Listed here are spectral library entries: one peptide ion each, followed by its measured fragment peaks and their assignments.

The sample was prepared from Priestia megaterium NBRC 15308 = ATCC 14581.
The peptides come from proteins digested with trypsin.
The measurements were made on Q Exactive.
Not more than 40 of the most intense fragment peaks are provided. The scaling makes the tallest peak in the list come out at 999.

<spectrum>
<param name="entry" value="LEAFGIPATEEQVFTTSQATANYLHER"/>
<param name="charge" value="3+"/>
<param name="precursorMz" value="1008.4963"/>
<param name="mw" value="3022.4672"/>
<peaks>
  <ion mz="1638.781" intensity="999" assignment="y14"/>
  <ion mz="1492.737" intensity="948"/>
  <ion mz="243.134" intensity="507" assignment="b2"/>
  <ion mz="1289.620" intensity="482" assignment="y11"/>
  <ion mz="1390.669" intensity="482" assignment="y12"/>
  <ion mz="1003.494" intensity="392" assignment="y8"/>
  <ion mz="1074.529" intensity="388" assignment="y9"/>
  <ion mz="1491.714" intensity="373" assignment="y13"/>
  <ion mz="314.171" intensity="371" assignment="b3"/>
  <ion mz="656.290" intensity="321" assignment="int(PATEEQ)"/>
  <ion mz="1737.862" intensity="298" assignment="y15"/>
  <ion mz="441.219" intensity="285" assignment="y3"/>
  <ion mz="276.134" intensity="269" assignment="int(AFG)"/>
  <ion mz="2393.133" intensity="268" assignment="y21"/>
  <ion mz="1032.544" intensity="252"/>
  <ion mz="831.407" intensity="244" assignment="y6"/>
  <ion mz="755.357" intensity="240"/>
  <ion mz="382.233" intensity="232"/>
  <ion mz="215.139" intensity="230" assignment="a2"/>
  <ion mz="902.444" intensity="222" assignment="y7"/>
  <ion mz="399.186" intensity="212" assignment="int(PATE)"/>
  <ion mz="473.239" intensity="211"/>
  <ion mz="387.163" intensity="183"/>
  <ion mz="554.304" intensity="183" assignment="y4"/>
  <ion mz="283.200" intensity="181"/>
  <ion mz="1202.595" intensity="180" assignment="y10"/>
  <ion mz="252.134" intensity="171" assignment="int(PAT-18)"/>
  <ion mz="528.232" intensity="157" assignment="int(PATEE)"/>
  <ion mz="363.170" intensity="155"/>
  <ion mz="330.145" intensity="152"/>
  <ion mz="612.382" intensity="151"/>
  <ion mz="381.178" intensity="150"/>
  <ion mz="270.144" intensity="147" assignment="int(PAT)"/>
  <ion mz="560.302" intensity="142"/>
  <ion mz="219.113" intensity="136" assignment="int(AF)"/>
  <ion mz="361.222" intensity="135"/>
  <ion mz="1865.908" intensity="134" assignment="y16"/>
  <ion mz="717.367" intensity="130" assignment="y5"/>
  <ion mz="638.277" intensity="129"/>
  <ion mz="903.468" intensity="129"/>
</peaks>
</spectrum>
Posterior probability: 0.99

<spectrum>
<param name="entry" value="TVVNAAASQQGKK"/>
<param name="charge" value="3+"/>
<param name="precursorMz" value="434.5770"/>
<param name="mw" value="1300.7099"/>
<peaks>
  <ion mz="173.128" intensity="999" assignment="a2"/>
  <ion mz="409.063" intensity="425"/>
  <ion mz="129.102" intensity="369" assignment="y1-18"/>
  <ion mz="391.053" intensity="309"/>
  <ion mz="417.032" intensity="245"/>
  <ion mz="101.071" intensity="216" assignment="imm Q"/>
  <ion mz="214.119" intensity="187" assignment="int(AAA)"/>
  <ion mz="746.414" intensity="160" assignment="y7"/>
  <ion mz="201.123" intensity="144" assignment="b2"/>
  <ion mz="675.376" intensity="106" assignment="y6"/>
  <ion mz="110.072" intensity="100"/>
  <ion mz="128.107" intensity="98"/>
  <ion mz="285.155" intensity="95" assignment="int(VNA)"/>
  <ion mz="817.450" intensity="95" assignment="y8"/>
  <ion mz="186.087" intensity="84"/>
  <ion mz="169.097" intensity="74"/>
  <ion mz="130.086" intensity="71" assignment="y1-17"/>
  <ion mz="311.171" intensity="68"/>
  <ion mz="888.487" intensity="68" assignment="y9"/>
  <ion mz="257.124" intensity="67" assignment="int(NAA)"/>
  <ion mz="158.092" intensity="66"/>
  <ion mz="147.112" intensity="58" assignment="y1"/>
  <ion mz="197.092" intensity="58"/>
  <ion mz="186.123" intensity="56"/>
  <ion mz="332.228" intensity="45" assignment="y3"/>
  <ion mz="115.087" intensity="40"/>
  <ion mz="240.134" intensity="36"/>
  <ion mz="240.097" intensity="35"/>
  <ion mz="409.229" intensity="34" assignment="y8^2"/>
  <ion mz="155.118" intensity="34"/>
  <ion mz="171.149" intensity="30"/>
  <ion mz="141.066" intensity="28"/>
  <ion mz="444.748" intensity="28" assignment="y9^2"/>
  <ion mz="143.081" intensity="26"/>
  <ion mz="239.114" intensity="25"/>
  <ion mz="212.103" intensity="25"/>
  <ion mz="314.182" intensity="24" assignment="int(QGK)"/>
  <ion mz="364.024" intensity="23"/>
  <ion mz="136.076" intensity="22"/>
  <ion mz="522.266" intensity="22"/>
</peaks>
</spectrum>
Posterior probability: 0.99

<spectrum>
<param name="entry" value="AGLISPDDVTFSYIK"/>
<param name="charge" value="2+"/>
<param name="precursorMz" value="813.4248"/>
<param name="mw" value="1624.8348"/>
<peaks>
  <ion mz="242.149" intensity="999" assignment="b3"/>
  <ion mz="216.098" intensity="380"/>
  <ion mz="197.128" intensity="374"/>
  <ion mz="301.187" intensity="359"/>
  <ion mz="1184.572" intensity="358" assignment="y10"/>
  <ion mz="328.114" intensity="356" assignment="int(PDD)"/>
  <ion mz="201.123" intensity="342" assignment="int(IS)"/>
  <ion mz="329.182" intensity="293"/>
  <ion mz="136.076" intensity="284" assignment="imm Y"/>
  <ion mz="129.102" intensity="269" assignment="y1-18"/>
  <ion mz="758.407" intensity="248" assignment="y6"/>
  <ion mz="284.159" intensity="195"/>
  <ion mz="1271.614" intensity="185" assignment="y11"/>
  <ion mz="147.113" intensity="171" assignment="y1"/>
  <ion mz="130.086" intensity="165" assignment="y1-17"/>
  <ion mz="311.170" intensity="165"/>
  <ion mz="199.180" intensity="158"/>
  <ion mz="213.087" intensity="151" assignment="int(PD)"/>
  <ion mz="229.118" intensity="146"/>
  <ion mz="510.293" intensity="133" assignment="y4"/>
  <ion mz="283.176" intensity="133"/>
  <ion mz="657.363" intensity="126" assignment="y5"/>
  <ion mz="266.149" intensity="122"/>
  <ion mz="510.219" intensity="112"/>
  <ion mz="120.081" intensity="111" assignment="imm F"/>
  <ion mz="214.155" intensity="108" assignment="a3"/>
  <ion mz="143.118" intensity="98"/>
  <ion mz="972.508" intensity="97" assignment="y8"/>
  <ion mz="227.139" intensity="92"/>
  <ion mz="1087.524" intensity="88" assignment="y9"/>
  <ion mz="185.092" intensity="88" assignment="int(SP)"/>
  <ion mz="399.190" intensity="87"/>
  <ion mz="260.194" intensity="86" assignment="y2"/>
  <ion mz="327.239" intensity="85"/>
  <ion mz="183.113" intensity="78" assignment="int(IS-18)"/>
  <ion mz="167.081" intensity="70" assignment="int(SP-18)"/>
  <ion mz="423.263" intensity="69" assignment="y3"/>
  <ion mz="261.090" intensity="63"/>
  <ion mz="742.296" intensity="62"/>
  <ion mz="198.087" intensity="60"/>
</peaks>
</spectrum>
Posterior probability: 0.99

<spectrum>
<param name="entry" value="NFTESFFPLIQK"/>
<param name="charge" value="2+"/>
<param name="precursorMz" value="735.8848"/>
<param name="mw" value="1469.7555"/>
<peaks>
  <ion mz="288.203" intensity="999"/>
  <ion mz="120.081" intensity="827" assignment="imm F"/>
  <ion mz="234.123" intensity="573" assignment="a2"/>
  <ion mz="598.392" intensity="334" assignment="y5"/>
  <ion mz="217.097" intensity="265" assignment="int(SF-18)"/>
  <ion mz="175.119" intensity="251"/>
  <ion mz="130.065" intensity="223"/>
  <ion mz="258.145" intensity="217" assignment="y2-17"/>
  <ion mz="262.118" intensity="216" assignment="b2"/>
  <ion mz="245.093" intensity="216" assignment="b2-17"/>
  <ion mz="211.144" intensity="210" assignment="int(PL)"/>
  <ion mz="175.087" intensity="178"/>
  <ion mz="345.156" intensity="157" assignment="b3-18"/>
  <ion mz="129.102" intensity="142" assignment="y1-18"/>
  <ion mz="172.075" intensity="129"/>
  <ion mz="257.160" intensity="122" assignment="y2-18"/>
  <ion mz="388.254" intensity="113" assignment="y3"/>
  <ion mz="235.107" intensity="111" assignment="int(SF)"/>
  <ion mz="183.149" intensity="106" assignment="int(PL-28)"/>
  <ion mz="147.113" intensity="100" assignment="y1"/>
  <ion mz="745.464" intensity="100" assignment="y6"/>
  <ion mz="275.171" intensity="94" assignment="y2"/>
  <ion mz="130.086" intensity="80" assignment="y1-17"/>
  <ion mz="205.097" intensity="80"/>
  <ion mz="324.228" intensity="78" assignment="int(PLI)"/>
  <ion mz="242.150" intensity="73" assignment="int(IQ)"/>
  <ion mz="239.150" intensity="72"/>
  <ion mz="158.093" intensity="70"/>
  <ion mz="177.102" intensity="67"/>
  <ion mz="328.128" intensity="66"/>
  <ion mz="452.288" intensity="62" assignment="int(PLIQ)"/>
  <ion mz="271.176" intensity="59"/>
  <ion mz="301.130" intensity="58"/>
  <ion mz="346.140" intensity="51" assignment="b3-17"/>
  <ion mz="240.133" intensity="50"/>
  <ion mz="363.164" intensity="49" assignment="b3"/>
  <ion mz="103.055" intensity="48"/>
  <ion mz="449.169" intensity="47"/>
  <ion mz="136.076" intensity="40"/>
  <ion mz="318.132" intensity="37" assignment="int(TES)"/>
</peaks>
</spectrum>
Posterior probability: 0.99

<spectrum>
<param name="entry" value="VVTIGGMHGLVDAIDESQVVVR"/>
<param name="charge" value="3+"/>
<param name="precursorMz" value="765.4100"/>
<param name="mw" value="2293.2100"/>
<peaks>
  <ion mz="931.485" intensity="999" assignment="y8"/>
  <ion mz="171.149" intensity="694" assignment="a2"/>
  <ion mz="816.457" intensity="601" assignment="y7"/>
  <ion mz="687.414" intensity="592" assignment="y6"/>
  <ion mz="175.119" intensity="533" assignment="y1"/>
  <ion mz="199.144" intensity="313" assignment="b2"/>
  <ion mz="1115.609" intensity="304" assignment="y10"/>
  <ion mz="1230.631" intensity="263" assignment="y11"/>
  <ion mz="373.256" intensity="240" assignment="y3"/>
  <ion mz="282.180" intensity="238" assignment="b3-18"/>
  <ion mz="185.165" intensity="238" assignment="int(LV-28)"/>
  <ion mz="472.324" intensity="213" assignment="y4"/>
  <ion mz="1250.652" intensity="210" assignment="b13"/>
  <ion mz="767.355" intensity="206"/>
  <ion mz="1499.803" intensity="199" assignment="y14"/>
  <ion mz="1044.567" intensity="179" assignment="y9"/>
  <ion mz="274.187" intensity="178" assignment="y2"/>
  <ion mz="169.097" intensity="158"/>
  <ion mz="798.448" intensity="157" assignment="y7-18"/>
  <ion mz="600.383" intensity="152" assignment="y5"/>
  <ion mz="187.144" intensity="149"/>
  <ion mz="866.454" intensity="147"/>
  <ion mz="553.256" intensity="146"/>
  <ion mz="965.520" intensity="145" assignment="b10"/>
  <ion mz="981.481" intensity="139"/>
  <ion mz="1179.612" intensity="132" assignment="b12"/>
  <ion mz="773.415" intensity="125"/>
  <ion mz="268.165" intensity="120"/>
  <ion mz="300.155" intensity="119" assignment="int(DAI)"/>
  <ion mz="213.160" intensity="118" assignment="int(LV)"/>
  <ion mz="838.396" intensity="113"/>
  <ion mz="886.494" intensity="113"/>
  <ion mz="216.098" intensity="102" assignment="int(SQ)"/>
  <ion mz="1329.700" intensity="102" assignment="y12"/>
  <ion mz="201.123" intensity="97" assignment="int(VT)"/>
  <ion mz="217.082" intensity="93" assignment="int(ES)"/>
  <ion mz="658.388" intensity="91"/>
  <ion mz="346.207" intensity="83"/>
  <ion mz="525.261" intensity="82"/>
  <ion mz="229.118" intensity="81" assignment="int(ID)"/>
</peaks>
</spectrum>
Posterior probability: 0.99

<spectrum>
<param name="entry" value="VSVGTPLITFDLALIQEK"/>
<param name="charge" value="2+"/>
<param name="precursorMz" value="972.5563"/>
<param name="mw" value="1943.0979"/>
<peaks>
  <ion mz="211.144" intensity="999" assignment="int(PL)"/>
  <ion mz="183.149" intensity="837" assignment="int(PL-28)"/>
  <ion mz="327.166" intensity="612"/>
  <ion mz="517.298" intensity="605" assignment="y4"/>
  <ion mz="1177.645" intensity="575" assignment="y10"/>
  <ion mz="309.155" intensity="568"/>
  <ion mz="187.108" intensity="470" assignment="b2"/>
  <ion mz="386.203" intensity="458" assignment="y3-18"/>
  <ion mz="387.189" intensity="452" assignment="y3-17"/>
  <ion mz="292.129" intensity="433"/>
  <ion mz="159.113" intensity="411" assignment="a2"/>
  <ion mz="1500.890" intensity="409"/>
  <ion mz="814.501" intensity="402" assignment="y7"/>
  <ion mz="661.353" intensity="377"/>
  <ion mz="240.134" intensity="362"/>
  <ion mz="643.347" intensity="351"/>
  <ion mz="786.394" intensity="329"/>
  <ion mz="530.260" intensity="319"/>
  <ion mz="324.229" intensity="316" assignment="int(PLI)"/>
  <ion mz="630.379" intensity="313" assignment="y5"/>
  <ion mz="258.144" intensity="289" assignment="y2-18"/>
  <ion mz="404.214" intensity="277" assignment="y3"/>
  <ion mz="701.420" intensity="250" assignment="y6"/>
  <ion mz="300.155" intensity="229" assignment="int(DLA)"/>
  <ion mz="1290.739" intensity="227" assignment="y11"/>
  <ion mz="871.494" intensity="225"/>
  <ion mz="276.155" intensity="211" assignment="y2"/>
  <ion mz="1178.665" intensity="195"/>
  <ion mz="413.240" intensity="193" assignment="int(DLAL)"/>
  <ion mz="929.530" intensity="189" assignment="y8"/>
  <ion mz="408.223" intensity="181"/>
  <ion mz="548.272" intensity="176"/>
  <ion mz="258.109" intensity="175" assignment="int(QE)"/>
  <ion mz="159.076" intensity="168" assignment="int(GT)"/>
  <ion mz="294.181" intensity="166"/>
  <ion mz="1076.595" intensity="164" assignment="y9"/>
  <ion mz="136.075" intensity="162"/>
  <ion mz="242.151" intensity="162" assignment="int(IQ)"/>
  <ion mz="984.573" intensity="161"/>
  <ion mz="407.264" intensity="160"/>
</peaks>
</spectrum>
Posterior probability: 0.99